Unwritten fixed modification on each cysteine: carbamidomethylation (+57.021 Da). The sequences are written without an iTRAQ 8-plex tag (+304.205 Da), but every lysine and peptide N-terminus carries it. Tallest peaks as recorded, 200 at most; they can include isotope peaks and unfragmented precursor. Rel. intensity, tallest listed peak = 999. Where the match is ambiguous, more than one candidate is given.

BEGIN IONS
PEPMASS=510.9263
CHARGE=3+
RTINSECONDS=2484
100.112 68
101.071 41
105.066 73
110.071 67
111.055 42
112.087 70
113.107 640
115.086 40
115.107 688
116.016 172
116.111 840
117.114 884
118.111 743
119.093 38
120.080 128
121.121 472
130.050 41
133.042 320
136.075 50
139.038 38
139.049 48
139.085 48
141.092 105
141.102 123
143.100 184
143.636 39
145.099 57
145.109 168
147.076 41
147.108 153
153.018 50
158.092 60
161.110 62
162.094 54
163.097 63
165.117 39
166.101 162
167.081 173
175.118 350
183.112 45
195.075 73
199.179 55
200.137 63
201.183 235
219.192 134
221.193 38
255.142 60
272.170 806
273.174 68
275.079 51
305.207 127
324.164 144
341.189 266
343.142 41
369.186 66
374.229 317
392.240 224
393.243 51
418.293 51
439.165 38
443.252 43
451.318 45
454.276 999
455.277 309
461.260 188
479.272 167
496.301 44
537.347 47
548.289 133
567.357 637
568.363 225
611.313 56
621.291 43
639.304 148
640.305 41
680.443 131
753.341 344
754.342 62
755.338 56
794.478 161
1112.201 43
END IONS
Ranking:
1) SSCNLLLS[Phospho]PR - firm, 99%
Molecular formula: C54[13C]7H108N18[15N]O22PS
Calculated mass: 1529.7580 Da
Bond coverage: 7 of 9
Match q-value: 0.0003
From protein: GH25257p (Dmel\CG6470, Q9VWT2)
Species: Drosophila melanogaster
Order not fixed by the main ion series: none
Annotation:
m/z 112.087: immonium R-NH3
m/z 113.107: reporter
m/z 115.107: reporter
m/z 116.111: reporter
m/z 117.114: reporter
m/z 118.111: reporter
m/z 121.121: reporter
m/z 133.042: immonium C(cam)
m/z 158.092: y(1)-NH3
m/z 175.118: y(1)
m/z 255.142: y(2)-NH3
m/z 272.170: y(2)
m/z 273.174: y(2) 13C
m/z 275.079: internal CN
m/z 305.207: intact tag
m/z 324.164: y(5)-H2O²⁺
m/z 341.189: y(3)-H3PO4
m/z 392.240: b(1)
m/z 393.243: b(1) 13C
m/z 439.165: y(3)
m/z 454.276: y(4)-H3PO4
m/z 455.277: y(4)-H3PO4 13C
m/z 461.260: b(2)-H2O
m/z 479.272: b(2)
m/z 567.357: y(5)-H3PO4
m/z 568.363: y(5)-H3PO4 13C
m/z 621.291: b(3)-H2O
m/z 639.304: b(3)
m/z 640.305: b(3) 13C
m/z 680.443: y(6)-H3PO4
m/z 753.341: b(4)
m/z 754.342: b(4) 13C
m/z 755.338: b(4) 13C2
m/z 794.478: y(7)-H3PO4

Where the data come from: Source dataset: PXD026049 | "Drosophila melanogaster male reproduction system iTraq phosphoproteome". The sample analysed here came from Drosophila melanogaster. The study asks how Wolbachia (wMel) infection changes the phosphoproteome of the male reproductive system of Drosophila melanogaster, in relation to spermatogenesis. Male reproductive systems from Wolbachia-infected flies and uninfected (Wolbachia-free) flies were compared in three biological replicates each using iTRAQ labelling and phosphopeptide enrichment. Sample details: material: male reproductive system (testis, accessory gland, ejaculatory duct, ejaculatory bulb); extract: TiO2 phosphopeptide enrichment; mixed conditions: Wolbachia wMel-infected and uninfected males, 3 replicates each. Proteins were cut into peptides with trypsin. Instrument: Q Exactive HF (fragmentation by HCD).